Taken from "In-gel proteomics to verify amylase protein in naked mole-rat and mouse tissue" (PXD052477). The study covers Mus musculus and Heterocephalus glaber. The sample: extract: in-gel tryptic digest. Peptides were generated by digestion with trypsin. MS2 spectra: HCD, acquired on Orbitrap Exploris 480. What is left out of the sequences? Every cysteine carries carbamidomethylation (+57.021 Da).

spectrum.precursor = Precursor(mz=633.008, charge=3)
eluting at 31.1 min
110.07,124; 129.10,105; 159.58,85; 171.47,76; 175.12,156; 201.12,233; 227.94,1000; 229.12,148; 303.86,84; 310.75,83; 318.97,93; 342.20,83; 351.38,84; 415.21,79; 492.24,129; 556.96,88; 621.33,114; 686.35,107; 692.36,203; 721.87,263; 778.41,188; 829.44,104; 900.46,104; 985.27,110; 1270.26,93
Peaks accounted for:
mz,ion
110.07,H immonium
175.12,y1
201.12,a2
229.12,b2
415.21,y7++
492.24,y4
686.35,y12++
692.36,y6
721.87,y13++
778.41,y14++
900.46,y8
Assignment: EVIIAKDEVAHTVTESR, very high, 99%
Formula: C81H137N23O29 | Theoretical neutral mass: 1895.9953 Da | Cleavages seen: 9 of 16 | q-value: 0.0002 | Measured neutral mass: 1896.002 Da | Residues the ladder does not order: E1-V2, K6-V9, T12-V13, T14-S16